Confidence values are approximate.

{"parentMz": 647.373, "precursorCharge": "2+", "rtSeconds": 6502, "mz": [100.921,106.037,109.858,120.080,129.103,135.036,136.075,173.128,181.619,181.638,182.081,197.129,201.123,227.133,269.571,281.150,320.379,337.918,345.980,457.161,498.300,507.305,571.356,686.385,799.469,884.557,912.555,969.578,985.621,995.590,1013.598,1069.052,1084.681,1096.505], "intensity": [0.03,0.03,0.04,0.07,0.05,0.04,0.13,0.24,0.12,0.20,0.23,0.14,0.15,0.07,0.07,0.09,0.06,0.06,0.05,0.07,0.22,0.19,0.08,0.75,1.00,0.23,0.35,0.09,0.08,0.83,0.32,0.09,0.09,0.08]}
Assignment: RTILSDLITVY, 99%
Chemical formula: C59H100N14O18 | Theoretical neutral mass: 1292.7340 Da | Bonds covered: 6 of 10 | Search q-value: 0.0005 | Residues whose order the peaks leave open: R1-S5
Assigned peaks: b7 (799.469), b9-H2O (995.590), b6 (686.385), b8 (912.555), b9 (1013.598), internal-LS-CO (173.128), a8 (884.557), y1 (182.081), b9-H2O++ (498.300), b9++ (507.305), internal-LS (201.123), immonium Y (136.075), y2 (281.150), b5 (571.356)

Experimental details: Biological source: Arabidopsis thaliana. Cleaved with trypsin. MS/MS on Orbitrap Fusion, fragmentation by HCD.